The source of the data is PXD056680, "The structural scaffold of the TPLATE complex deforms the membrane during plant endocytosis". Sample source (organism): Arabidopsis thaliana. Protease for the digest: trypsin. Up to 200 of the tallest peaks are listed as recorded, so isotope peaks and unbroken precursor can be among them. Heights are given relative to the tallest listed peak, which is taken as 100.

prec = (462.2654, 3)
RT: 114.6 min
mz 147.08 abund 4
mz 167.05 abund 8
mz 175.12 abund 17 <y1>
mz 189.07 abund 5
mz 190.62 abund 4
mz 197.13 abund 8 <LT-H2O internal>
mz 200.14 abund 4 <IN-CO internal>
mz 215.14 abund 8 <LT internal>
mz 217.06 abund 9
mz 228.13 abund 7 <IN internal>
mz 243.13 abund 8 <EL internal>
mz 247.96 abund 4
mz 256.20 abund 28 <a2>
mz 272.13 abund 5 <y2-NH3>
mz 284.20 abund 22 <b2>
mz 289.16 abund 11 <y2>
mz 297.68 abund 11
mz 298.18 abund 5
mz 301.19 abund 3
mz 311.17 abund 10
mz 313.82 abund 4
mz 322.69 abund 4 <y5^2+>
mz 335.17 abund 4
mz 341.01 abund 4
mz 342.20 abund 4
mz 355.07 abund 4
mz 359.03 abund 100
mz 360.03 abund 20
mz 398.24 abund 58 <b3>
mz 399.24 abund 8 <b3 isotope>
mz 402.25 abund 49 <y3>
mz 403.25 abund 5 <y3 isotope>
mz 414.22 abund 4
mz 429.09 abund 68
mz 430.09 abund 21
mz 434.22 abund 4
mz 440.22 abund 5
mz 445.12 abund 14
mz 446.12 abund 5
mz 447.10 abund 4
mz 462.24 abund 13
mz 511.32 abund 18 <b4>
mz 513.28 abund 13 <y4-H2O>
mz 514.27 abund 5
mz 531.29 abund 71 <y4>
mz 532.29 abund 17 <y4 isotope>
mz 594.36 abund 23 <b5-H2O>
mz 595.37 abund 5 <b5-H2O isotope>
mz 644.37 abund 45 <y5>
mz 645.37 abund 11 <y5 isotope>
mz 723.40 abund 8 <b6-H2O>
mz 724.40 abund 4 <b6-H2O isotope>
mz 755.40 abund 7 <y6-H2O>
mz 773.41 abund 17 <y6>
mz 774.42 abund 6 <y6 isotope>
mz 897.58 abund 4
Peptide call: [Carbamidomethyl]-IINLTELELNR
P(correct): 75%
Observed mass: 1383.774 Da